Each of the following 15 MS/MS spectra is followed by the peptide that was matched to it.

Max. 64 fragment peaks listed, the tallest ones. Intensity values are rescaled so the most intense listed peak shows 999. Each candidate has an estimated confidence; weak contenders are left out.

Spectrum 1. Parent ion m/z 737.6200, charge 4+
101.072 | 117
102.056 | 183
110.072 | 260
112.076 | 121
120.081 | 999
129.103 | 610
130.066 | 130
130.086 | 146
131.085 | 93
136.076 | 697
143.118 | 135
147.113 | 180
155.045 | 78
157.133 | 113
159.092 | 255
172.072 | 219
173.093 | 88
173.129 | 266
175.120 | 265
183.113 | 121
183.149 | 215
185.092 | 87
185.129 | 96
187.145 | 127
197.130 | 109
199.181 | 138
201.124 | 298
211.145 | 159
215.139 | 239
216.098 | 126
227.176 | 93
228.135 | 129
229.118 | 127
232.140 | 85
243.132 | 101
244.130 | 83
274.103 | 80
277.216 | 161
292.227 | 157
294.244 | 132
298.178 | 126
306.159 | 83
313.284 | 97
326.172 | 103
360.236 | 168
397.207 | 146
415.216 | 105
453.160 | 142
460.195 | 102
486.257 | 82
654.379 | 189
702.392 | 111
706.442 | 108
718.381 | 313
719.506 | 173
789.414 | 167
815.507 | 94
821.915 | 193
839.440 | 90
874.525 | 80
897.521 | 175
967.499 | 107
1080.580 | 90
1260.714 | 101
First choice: GNFWSADILSTIGYDNIIQHLNN(deam)GRK
Est. probability: 85%
Formula: C131H199N37O41; Theoretical neutral mass: 2946.4624 Da; Bond coverage: 9 of 25
Assigned peaks:
  147.113 y1
  360.236 y3
  159.092 y4³⁺
  702.392 y6
  839.440 y7
  967.499 y8
  1080.580 y9
  821.915 y14²⁺
  172.072 b2
  129.103 y1-H2O
  130.086 y1-NH3
  155.045 b2-NH3
  274.103 SAD internal
  101.072 imm. Q
  110.072 imm. H
  120.081 imm. F
  136.076 imm. Y

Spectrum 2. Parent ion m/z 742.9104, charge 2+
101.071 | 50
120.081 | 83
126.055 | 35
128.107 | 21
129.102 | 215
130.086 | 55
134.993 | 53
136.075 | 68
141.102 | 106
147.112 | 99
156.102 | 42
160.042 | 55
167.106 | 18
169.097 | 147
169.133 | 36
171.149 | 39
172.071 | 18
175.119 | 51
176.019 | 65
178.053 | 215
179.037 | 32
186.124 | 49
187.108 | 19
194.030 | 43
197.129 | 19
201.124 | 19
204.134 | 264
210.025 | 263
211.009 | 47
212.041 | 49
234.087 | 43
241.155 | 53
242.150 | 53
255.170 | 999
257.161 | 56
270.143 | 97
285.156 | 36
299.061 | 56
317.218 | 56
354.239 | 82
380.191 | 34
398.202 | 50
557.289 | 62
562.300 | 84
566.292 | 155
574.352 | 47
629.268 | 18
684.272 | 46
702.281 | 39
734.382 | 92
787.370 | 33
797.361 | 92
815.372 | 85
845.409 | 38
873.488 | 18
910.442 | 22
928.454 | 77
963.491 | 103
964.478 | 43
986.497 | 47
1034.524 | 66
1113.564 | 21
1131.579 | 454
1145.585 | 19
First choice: (ac)-LVVPATQC(cam)GSLIGK
Est. probability: 99%
Formula: C65H113N17O20S; Theoretical neutral mass: 1483.8069 Da; Bond coverage: 10 of 13
Assigned peaks:
  147.112 y1
  204.134 y2
  317.218 y3
  574.352 y6
  734.382 y7
  963.491 y9
  1034.524 y10
  1131.579 y11
  566.292 y11²⁺
  156.102 b1
  255.170 b2
  354.239 b3
  129.102 y1-H2O
  130.086 y1-NH3
  186.124 y2-H2O
  187.108 y2-NH3
  845.409 y8-NH3
  1113.564 y11-H2O
  557.289 y11-H2O²⁺
  128.107 a1
  141.102 PA-CO internal
  169.097 PA internal
  169.133 VP-CO internal
  197.129 VP internal
  201.124 SL internal
  270.143 PAT internal
  398.202 PATQ internal
  101.071 imm. Q

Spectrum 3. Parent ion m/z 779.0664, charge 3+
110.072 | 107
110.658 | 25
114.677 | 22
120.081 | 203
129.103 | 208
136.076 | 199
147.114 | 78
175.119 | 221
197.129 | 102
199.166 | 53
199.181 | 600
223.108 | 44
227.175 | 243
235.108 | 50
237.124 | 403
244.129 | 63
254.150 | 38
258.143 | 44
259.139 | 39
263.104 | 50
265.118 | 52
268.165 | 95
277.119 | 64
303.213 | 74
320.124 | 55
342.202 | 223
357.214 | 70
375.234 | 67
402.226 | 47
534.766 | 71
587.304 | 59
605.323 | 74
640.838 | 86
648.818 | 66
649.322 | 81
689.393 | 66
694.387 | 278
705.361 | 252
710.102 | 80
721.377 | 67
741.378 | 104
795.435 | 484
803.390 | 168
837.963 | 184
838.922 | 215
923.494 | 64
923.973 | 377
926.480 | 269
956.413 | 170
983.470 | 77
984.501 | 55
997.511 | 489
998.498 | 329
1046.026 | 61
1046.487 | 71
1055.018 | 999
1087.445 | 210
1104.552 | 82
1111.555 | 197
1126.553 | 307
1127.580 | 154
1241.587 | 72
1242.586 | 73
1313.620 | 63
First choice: ILDFGLARHADAEMTGYVVTR
Est. probability: 99%
Formula: C103H163N29O31S; Theoretical neutral mass: 2334.1791 Da; Bond coverage: 14 of 20
Assigned peaks:
  175.119 y1
  375.234 y3
  694.387 y6
  795.435 y7
  926.480 y8
  1126.553 y10
  1241.587 y11
  803.390 y14²⁺
  838.922 y15²⁺
  923.973 y17²⁺
  997.511 y18²⁺
  1055.018 y19²⁺
  1111.555 y20²⁺
  741.378 y20³⁺
  227.175 b2
  342.202 b3
  605.323 b11²⁺
  640.838 b12²⁺
  705.361 b13²⁺
  259.139 y2-NH3
  1046.026 y19-H2O²⁺
  1046.487 y19-NH3²⁺
  199.181 a2
  235.108 DF-CO internal
  263.104 DF internal
  320.124 DFG internal
  110.072 imm. H
  120.081 imm. F
  136.076 imm. Y
  1242.586 y11 13C

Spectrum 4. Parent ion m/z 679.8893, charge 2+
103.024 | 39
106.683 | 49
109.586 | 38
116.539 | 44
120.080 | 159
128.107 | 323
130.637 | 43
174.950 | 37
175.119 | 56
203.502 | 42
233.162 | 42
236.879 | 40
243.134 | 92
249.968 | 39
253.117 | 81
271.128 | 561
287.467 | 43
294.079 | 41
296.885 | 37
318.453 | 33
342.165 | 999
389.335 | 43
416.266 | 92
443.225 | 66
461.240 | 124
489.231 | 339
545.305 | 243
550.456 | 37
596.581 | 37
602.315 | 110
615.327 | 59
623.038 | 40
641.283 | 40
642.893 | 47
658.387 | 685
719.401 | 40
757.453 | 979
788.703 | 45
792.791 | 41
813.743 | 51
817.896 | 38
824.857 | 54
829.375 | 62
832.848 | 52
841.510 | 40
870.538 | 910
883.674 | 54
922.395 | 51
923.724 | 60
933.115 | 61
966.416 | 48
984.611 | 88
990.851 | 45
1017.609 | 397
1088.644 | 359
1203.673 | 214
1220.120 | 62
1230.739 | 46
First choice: (ac)-LDAFLVLEQLR
Est. probability: 99%
Formula: C63H103N15O18; Theoretical neutral mass: 1357.7606 Da; Bond coverage: 9 of 10
Assigned peaks:
  175.119 y1
  416.266 y3
  545.305 y4
  658.387 y5
  757.453 y6
  870.538 y7
  1017.609 y8
  1088.644 y9
  1203.673 y10
  271.128 b2
  342.165 b3
  489.231 b4
  602.315 b5
  253.117 b2-H2O
  128.107 a1
  243.134 a2
  461.240 a4
  120.080 imm. F

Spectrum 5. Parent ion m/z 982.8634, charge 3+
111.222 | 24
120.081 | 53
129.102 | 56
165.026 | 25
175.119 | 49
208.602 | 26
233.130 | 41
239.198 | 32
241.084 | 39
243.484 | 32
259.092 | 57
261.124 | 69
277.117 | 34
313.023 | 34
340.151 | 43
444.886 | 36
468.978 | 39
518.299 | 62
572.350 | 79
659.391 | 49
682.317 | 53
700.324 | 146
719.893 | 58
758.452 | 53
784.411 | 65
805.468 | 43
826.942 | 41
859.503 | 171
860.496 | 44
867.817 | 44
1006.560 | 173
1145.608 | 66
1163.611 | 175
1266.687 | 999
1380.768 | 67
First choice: EEVEGRPPIGVKFEIPYFTVSGIQVR
Est. probability: 90%
Formula: C136H212N34O39; Theoretical neutral mass: 2945.5651 Da; Bond coverage: 12 of 25
Assigned peaks:
  175.119 y1
  572.350 y5
  659.391 y6
  758.452 y7
  859.503 y8
  1006.560 y9
  1266.687 y11
  259.092 b2
  700.324 b6
  1163.611 b11
  719.893 b13²⁺
  784.411 b14²⁺
  241.084 b2-H2O
  340.151 b3-H2O
  682.317 b6-H2O
  1145.608 b11-H2O
  233.130 PY-CO internal
  261.124 PY internal
  277.117 FE internal
  518.299 KFEI internal
  120.081 imm. F

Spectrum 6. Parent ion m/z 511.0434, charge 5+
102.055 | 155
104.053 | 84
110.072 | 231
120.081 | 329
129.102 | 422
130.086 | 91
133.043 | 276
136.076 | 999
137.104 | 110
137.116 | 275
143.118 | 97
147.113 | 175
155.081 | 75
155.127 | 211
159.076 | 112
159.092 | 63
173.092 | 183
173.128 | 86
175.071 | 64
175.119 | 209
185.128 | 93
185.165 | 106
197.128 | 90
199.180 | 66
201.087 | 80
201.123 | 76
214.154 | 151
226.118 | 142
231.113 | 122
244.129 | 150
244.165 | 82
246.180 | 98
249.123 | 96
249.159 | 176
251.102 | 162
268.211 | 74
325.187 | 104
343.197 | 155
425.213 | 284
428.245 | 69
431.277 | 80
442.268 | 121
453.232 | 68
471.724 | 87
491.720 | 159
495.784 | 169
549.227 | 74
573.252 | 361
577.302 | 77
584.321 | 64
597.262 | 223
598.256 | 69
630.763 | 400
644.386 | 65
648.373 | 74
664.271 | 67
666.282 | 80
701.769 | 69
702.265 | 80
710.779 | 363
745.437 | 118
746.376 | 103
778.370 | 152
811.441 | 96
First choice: DKVVGKDYLLC(cam)DYNRDGDSYR
Est. probability: 99%
Formula: C109H167N31O38S; Theoretical neutral mass: 2550.1809 Da; Bond coverage: 10 of 20
Assigned peaks:
  175.119 y1
  425.213 y3
  597.262 y5
  491.720 y8²⁺
  573.252 y9²⁺
  630.763 y10²⁺
  710.779 y11²⁺
  244.129 b2
  343.197 b3
  442.268 b4
  701.769 y11-H2O²⁺
  702.265 y11-NH3²⁺
  226.118 b2-H2O
  325.187 b3-H2O
  133.043 imm. C(cam)
  136.076 imm. Y

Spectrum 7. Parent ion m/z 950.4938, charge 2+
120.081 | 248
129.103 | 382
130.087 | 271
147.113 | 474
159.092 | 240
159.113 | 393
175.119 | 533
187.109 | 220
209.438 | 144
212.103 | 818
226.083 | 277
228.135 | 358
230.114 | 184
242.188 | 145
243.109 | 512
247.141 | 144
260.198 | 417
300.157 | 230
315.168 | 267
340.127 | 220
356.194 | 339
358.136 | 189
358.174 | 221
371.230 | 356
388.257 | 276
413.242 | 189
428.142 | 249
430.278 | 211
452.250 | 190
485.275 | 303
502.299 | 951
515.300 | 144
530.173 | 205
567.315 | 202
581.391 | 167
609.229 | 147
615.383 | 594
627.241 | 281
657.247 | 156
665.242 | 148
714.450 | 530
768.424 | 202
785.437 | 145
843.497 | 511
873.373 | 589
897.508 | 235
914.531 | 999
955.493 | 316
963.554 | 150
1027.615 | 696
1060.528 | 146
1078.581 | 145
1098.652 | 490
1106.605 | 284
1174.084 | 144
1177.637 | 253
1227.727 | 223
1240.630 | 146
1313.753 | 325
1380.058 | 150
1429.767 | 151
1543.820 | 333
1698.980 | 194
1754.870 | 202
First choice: (carb)-SVQNDSQAIAEVLNQLK
Est. probability: 99%
Formula: C79H134N24O30; Theoretical neutral mass: 1898.9698 Da; Bond coverage: 13 of 16
Assigned peaks:
  147.113 y1
  260.198 y2
  388.257 y3
  502.299 y4
  615.383 y5
  714.450 y6
  843.497 y7
  914.531 y8
  1027.615 y9
  1098.652 y10
  1313.753 y12
  230.114 b2
  358.174 b3
  873.373 b8
  129.103 y1-H2O
  130.087 y1-NH3
  242.188 y2-H2O
  371.230 y3-NH3
  485.275 y4-NH3
  897.508 y8-NH3
  212.103 b2-H2O
  657.247 b6-NH3
  228.135 VQ internal
  243.109 QN internal
  300.157 AEV internal
  356.194 LNQ internal
  358.136 QND internal
  413.242 IAEV internal

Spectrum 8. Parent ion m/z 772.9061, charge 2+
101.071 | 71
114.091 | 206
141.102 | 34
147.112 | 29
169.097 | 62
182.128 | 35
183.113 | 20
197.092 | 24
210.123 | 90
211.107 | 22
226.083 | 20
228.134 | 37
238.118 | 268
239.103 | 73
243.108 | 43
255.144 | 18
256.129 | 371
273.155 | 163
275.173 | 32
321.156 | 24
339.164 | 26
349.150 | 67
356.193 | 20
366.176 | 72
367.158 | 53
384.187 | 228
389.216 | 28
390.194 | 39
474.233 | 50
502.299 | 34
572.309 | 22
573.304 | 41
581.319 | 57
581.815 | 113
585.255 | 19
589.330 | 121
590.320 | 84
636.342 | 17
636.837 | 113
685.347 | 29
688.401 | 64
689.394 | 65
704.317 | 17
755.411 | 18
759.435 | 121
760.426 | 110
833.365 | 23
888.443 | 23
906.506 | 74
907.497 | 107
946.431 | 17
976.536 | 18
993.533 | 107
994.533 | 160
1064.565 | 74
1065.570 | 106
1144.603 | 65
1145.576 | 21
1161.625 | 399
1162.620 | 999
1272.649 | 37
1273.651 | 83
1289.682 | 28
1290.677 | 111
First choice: (ac)-VNQPASFAVSLNGAK
Est. probability: 99%
Formula: C68H109N19O22; Theoretical neutral mass: 1543.7995 Da; Bond coverage: 12 of 14
Assigned peaks:
  147.112 y1
  275.173 y3
  389.216 y4
  502.299 y5
  589.330 y6
  688.401 y7
  759.435 y8
  906.506 y9
  993.533 y10
  1064.565 y11
  1161.625 y12
  581.319 y12²⁺
  1289.682 y13
  256.129 b2
  384.187 b3
  572.309 y6-NH3
  1144.603 y12-NH3
  1272.649 y13-NH3
  636.342 y13-H2O²⁺
  636.837 y13-NH3²⁺
  238.118 b2-H2O
  239.103 b2-NH3
  366.176 b3-H2O
  367.158 b3-NH3
  114.091 a1
  228.134 a2
  356.193 a3
  141.102 PA-CO internal
  169.097 PA internal
  243.108 NQ internal
  474.233 PASFA internal
  573.304 PASFAV internal
  101.071 imm. Q

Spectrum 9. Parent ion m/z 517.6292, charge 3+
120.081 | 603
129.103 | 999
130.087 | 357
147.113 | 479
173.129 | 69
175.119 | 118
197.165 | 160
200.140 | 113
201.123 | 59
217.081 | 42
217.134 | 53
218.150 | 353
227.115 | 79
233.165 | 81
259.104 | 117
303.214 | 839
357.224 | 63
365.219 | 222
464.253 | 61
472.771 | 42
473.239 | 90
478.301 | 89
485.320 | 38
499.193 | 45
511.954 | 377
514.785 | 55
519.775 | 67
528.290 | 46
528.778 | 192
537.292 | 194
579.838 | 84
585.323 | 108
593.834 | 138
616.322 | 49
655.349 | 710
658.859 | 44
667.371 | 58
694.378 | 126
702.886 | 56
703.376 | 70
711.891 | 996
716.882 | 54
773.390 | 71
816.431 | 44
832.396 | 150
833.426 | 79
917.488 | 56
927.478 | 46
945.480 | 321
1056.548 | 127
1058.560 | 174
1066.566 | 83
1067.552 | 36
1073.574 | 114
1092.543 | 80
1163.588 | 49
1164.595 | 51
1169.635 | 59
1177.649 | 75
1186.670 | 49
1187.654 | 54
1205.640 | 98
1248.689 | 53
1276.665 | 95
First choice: KLSRPFQSEIFAK
Est. probability: 99%
Formula: C72H115N19O19; Theoretical neutral mass: 1549.8617 Da; Bond coverage: 9 of 12
Assigned peaks:
  147.113 y1
  218.150 y2
  365.219 y3
  478.301 y4
  694.378 y6
  1066.566 y9
  655.349 y11²⁺
  711.891 y12²⁺
  485.320 b4
  472.771 b8²⁺
  1073.574 b9
  537.292 b9²⁺
  1186.670 b10
  593.834 b10²⁺
  667.371 b11²⁺
  702.886 b12²⁺
  129.103 y1-H2O
  130.087 y1-NH3
  200.140 y2-H2O
  201.123 y2-NH3
  1205.640 y10-NH3
  703.376 y12-NH3²⁺
  464.253 b8-NH3²⁺
  1056.548 b9-NH3
  528.290 b9-H2O²⁺
  528.778 b9-NH3²⁺
  1169.635 b10-NH3
  585.323 b10-NH3²⁺
  658.859 b11-NH3²⁺
  511.954 parent-NH3³⁺
  217.081 SE internal
  357.224 LSR internal
  120.081 imm. F

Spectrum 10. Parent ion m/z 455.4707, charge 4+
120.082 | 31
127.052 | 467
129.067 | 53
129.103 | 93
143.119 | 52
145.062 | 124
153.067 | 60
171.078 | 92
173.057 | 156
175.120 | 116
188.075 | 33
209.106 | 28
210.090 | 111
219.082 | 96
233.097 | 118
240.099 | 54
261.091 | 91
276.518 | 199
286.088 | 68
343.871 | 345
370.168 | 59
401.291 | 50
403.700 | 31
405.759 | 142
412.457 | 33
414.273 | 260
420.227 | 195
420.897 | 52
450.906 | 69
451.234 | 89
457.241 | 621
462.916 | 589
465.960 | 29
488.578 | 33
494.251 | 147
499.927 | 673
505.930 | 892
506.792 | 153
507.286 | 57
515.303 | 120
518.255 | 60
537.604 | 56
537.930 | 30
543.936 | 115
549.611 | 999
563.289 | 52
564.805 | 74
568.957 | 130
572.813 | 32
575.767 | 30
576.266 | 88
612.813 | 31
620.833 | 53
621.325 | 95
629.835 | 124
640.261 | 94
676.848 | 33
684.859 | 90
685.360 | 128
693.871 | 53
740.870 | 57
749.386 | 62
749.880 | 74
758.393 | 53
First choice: GDMEQNDSDNRRIIR
Est. probability: 99%
Formula: C70H119N27O28S; Theoretical neutral mass: 1817.8439 Da; Bond coverage: 9 of 14
Assigned peaks:
  175.120 y1
  401.291 y3
  414.273 y6²⁺
  276.518 y6³⁺
  515.303 y8²⁺
  343.871 y8³⁺
  572.813 y9²⁺
  629.835 y10²⁺
  420.227 y10³⁺
  693.871 y11²⁺
  462.916 y11³⁺
  758.393 y12²⁺
  505.930 y12³⁺
  549.611 y13³⁺
  412.457 y13⁴⁺
  173.057 b2
  405.759 y6-NH3²⁺
  506.792 y8-NH3²⁺
  620.833 y10-H2O²⁺
  621.325 y10-NH3²⁺
  684.859 y11-H2O²⁺
  685.360 y11-NH3²⁺
  749.386 y12-H2O²⁺
  749.880 y12-NH3²⁺
  286.088 b3-H2O
  145.062 a2
  233.097 ME-CO internal
  261.091 ME internal

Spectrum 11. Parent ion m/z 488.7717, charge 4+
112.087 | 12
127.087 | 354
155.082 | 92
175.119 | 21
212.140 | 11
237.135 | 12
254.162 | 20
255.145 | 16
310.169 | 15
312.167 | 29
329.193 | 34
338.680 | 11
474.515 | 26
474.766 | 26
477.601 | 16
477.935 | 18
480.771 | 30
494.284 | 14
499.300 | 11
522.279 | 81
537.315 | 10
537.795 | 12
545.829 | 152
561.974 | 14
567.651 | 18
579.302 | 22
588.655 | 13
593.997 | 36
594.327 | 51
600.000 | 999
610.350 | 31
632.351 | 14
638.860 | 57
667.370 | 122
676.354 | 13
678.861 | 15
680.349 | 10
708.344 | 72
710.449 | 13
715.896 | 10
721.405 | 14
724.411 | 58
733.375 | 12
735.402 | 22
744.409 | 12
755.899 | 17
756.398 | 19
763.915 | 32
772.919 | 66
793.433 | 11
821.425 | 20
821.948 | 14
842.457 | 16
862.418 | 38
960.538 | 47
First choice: GPPRGGPGGELPRGPAGLGPR
Est. probability: 99%
Formula: C84H138N30O24; Theoretical neutral mass: 1951.0500 Da; Bond coverage: 15 of 20
Assigned peaks:
  175.119 y1
  329.193 y3
  499.300 y5
  724.411 y8
  545.829 y11²⁺
  610.350 y12²⁺
  638.860 y13²⁺
  667.370 y14²⁺
  715.896 y15²⁺
  477.601 y15³⁺
  744.409 y16²⁺
  772.919 y17²⁺
  567.651 y18³⁺
  600.000 y19³⁺
  632.351 y20³⁺
  474.515 y20⁴⁺
  155.082 b2
  522.279 b6
  310.169 b7²⁺
  676.354 b8
  338.680 b8²⁺
  733.375 b9
  862.418 b10
  755.899 b17²⁺
  254.162 y2-H2O
  255.145 y2-NH3
  312.167 y3-NH3
  960.538 y10-NH3
  480.771 y10-NH3²⁺
  537.315 y11-NH3²⁺
  735.402 y16-H2O²⁺
  763.915 y17-H2O²⁺
  842.457 y18-NH3²⁺
  127.087 a2
  494.284 a6
  112.087 imm. R-NH3
  474.766 y20⁴⁺ 13C
  477.935 y15³⁺ 13C
  756.398 b17²⁺ 13C

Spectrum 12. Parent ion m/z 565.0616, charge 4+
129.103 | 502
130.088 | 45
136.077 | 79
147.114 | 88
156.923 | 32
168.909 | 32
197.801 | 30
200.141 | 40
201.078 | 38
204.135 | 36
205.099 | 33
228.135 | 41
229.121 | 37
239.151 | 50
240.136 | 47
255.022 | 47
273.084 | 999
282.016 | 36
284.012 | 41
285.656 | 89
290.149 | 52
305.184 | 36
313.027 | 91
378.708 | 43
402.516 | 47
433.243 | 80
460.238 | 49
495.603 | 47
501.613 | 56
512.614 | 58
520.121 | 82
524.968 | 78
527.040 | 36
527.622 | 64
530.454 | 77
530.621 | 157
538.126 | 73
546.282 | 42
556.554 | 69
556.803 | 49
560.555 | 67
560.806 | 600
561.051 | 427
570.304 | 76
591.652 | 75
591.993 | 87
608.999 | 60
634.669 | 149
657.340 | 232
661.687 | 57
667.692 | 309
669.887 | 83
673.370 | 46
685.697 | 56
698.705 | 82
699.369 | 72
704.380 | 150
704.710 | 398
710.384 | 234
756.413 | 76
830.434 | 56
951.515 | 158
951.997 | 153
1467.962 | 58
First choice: KQVEIAQREGAKYVSHGATGK
Est. probability: 99%
Formula: C97H161N31O31; Theoretical neutral mass: 2256.1975 Da; Bond coverage: 13 of 20
Assigned peaks:
  147.114 y1
  204.135 y2
  305.184 y3
  433.243 y5
  570.304 y6
  285.656 y6²⁺
  657.340 y7
  756.413 y8
  378.708 y8²⁺
  460.238 y9²⁺
  830.434 y16²⁺
  591.652 y17³⁺
  951.515 y18²⁺
  634.669 y18³⁺
  667.692 y19³⁺
  710.384 y20³⁺
  669.887 b12²⁺
  608.999 b16³⁺
  704.380 b20³⁺
  129.103 y1-H2O
  130.088 y1-NH3
  239.151 b2-H2O
  240.136 b2-NH3
  560.555 parent-H2O⁴⁺
  560.806 parent-NH3⁴⁺
  136.077 imm. Y

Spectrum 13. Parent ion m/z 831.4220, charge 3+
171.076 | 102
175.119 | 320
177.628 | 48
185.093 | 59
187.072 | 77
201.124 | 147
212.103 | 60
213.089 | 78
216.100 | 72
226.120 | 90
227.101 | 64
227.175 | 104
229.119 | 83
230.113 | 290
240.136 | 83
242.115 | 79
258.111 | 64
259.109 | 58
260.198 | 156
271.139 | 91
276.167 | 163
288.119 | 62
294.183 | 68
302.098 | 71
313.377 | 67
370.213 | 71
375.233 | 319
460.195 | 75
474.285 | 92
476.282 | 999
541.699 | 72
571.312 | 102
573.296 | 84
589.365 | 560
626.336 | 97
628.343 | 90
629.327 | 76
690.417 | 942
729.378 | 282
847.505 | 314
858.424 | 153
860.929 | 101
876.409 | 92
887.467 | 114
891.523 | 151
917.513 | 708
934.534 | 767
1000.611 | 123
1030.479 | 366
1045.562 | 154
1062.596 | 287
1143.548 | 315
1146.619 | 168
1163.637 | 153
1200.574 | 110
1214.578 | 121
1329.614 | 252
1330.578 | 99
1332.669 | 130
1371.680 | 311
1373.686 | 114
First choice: LKSEDGVEGDLGETQSR(cit)TITVTR
Est. probability: 99%
Formula: C102H174N30O42; Theoretical neutral mass: 2491.2402 Da; Bond coverage: 16 of 22
Assigned peaks:
  175.119 y1
  276.167 y2
  375.233 y3
  476.282 y4
  589.365 y5
  690.417 y6
  847.505 y7
  934.534 y8
  1062.596 y9
  1163.637 y10
  573.296 b5
  729.378 b7
  858.424 b8
  1030.479 b10
  1143.548 b11
  1200.574 b12
  1329.614 b13
  917.513 y8-NH3
  1045.562 y9-NH3
  1146.619 y10-NH3
  1332.669 y12-NH3
  187.072 EG internal
  201.124 TV internal
  212.103 TQ-H2O internal
  229.119 VE internal
  230.113 TQ internal
  288.119 GET internal
  302.098 EDG internal

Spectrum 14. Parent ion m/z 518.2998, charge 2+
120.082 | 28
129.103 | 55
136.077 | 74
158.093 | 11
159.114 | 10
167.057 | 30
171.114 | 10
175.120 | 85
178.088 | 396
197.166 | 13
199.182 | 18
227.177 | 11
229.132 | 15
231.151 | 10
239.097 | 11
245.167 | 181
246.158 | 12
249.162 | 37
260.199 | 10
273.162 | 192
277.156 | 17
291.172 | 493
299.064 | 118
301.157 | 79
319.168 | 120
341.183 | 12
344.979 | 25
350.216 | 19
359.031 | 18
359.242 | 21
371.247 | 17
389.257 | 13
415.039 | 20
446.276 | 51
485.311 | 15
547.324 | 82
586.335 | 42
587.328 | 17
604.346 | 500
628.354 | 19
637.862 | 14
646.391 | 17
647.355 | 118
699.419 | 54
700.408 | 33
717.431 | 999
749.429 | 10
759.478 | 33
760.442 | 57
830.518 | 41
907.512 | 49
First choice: (ac)-YLLGTSLAR
Est. probability: 99%
Formula: C47H78N12O14; Theoretical neutral mass: 1034.5760 Da; Bond coverage: 8 of 8
Assigned peaks:
  175.120 y1
  246.158 y2
  359.242 y3
  446.276 y4
  547.324 y5
  604.346 y6
  717.431 y7
  830.518 y8
  319.168 b2
  158.093 y1-NH3
  229.132 y2-NH3
  586.335 y6-H2O
  699.419 y7-H2O
  700.408 y7-NH3
  350.216 y7-H2O²⁺
  301.157 b2-H2O
  178.088 a1
  291.172 a2
  171.114 LG internal
  199.182 LL-CO internal
  227.177 LL internal
  136.077 imm. Y

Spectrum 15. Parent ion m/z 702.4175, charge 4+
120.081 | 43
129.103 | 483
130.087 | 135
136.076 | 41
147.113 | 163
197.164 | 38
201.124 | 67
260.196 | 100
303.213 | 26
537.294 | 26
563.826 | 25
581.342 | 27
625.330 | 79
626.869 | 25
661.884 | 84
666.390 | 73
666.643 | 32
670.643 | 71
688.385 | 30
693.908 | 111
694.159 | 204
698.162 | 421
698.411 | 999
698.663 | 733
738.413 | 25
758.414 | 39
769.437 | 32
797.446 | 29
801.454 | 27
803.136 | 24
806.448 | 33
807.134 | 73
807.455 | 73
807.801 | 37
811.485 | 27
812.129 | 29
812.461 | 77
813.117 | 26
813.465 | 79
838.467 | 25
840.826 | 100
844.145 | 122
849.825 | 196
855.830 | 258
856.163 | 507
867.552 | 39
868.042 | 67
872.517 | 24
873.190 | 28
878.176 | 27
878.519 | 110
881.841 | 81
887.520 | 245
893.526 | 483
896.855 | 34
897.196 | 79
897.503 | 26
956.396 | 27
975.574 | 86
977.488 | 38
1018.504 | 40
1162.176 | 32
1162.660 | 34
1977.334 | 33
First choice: KLSRPFQSEIFAKRAYRELLLLK
Est. probability: 90%
Formula: C131H216N36O32; Theoretical neutral mass: 2805.6381 Da; Bond coverage: 7 of 22
Assigned peaks:
  147.113 y1
  260.196 y2
  867.552 y14²⁺
  975.574 y16²⁺
  855.830 y21³⁺
  893.526 y22³⁺
  537.294 b9²⁺
  812.129 b20³⁺
  849.825 b21³⁺
  887.520 b22³⁺
  129.103 y1-H2O
  130.087 y1-NH3
  758.414 b13-NH3²⁺
  698.162 parent-NH3⁴⁺
  120.081 imm. F
  136.076 imm. Y
  698.411 parent-NH3⁴⁺ 13C
  698.663 parent-NH3⁴⁺ 13C2
  812.461 b20³⁺ 13C
  856.163 y21³⁺ 13C

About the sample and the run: organism=Homo sapiens. Proteins were subjected to digestion with trypsin. The data were collected using HCD fragmentation.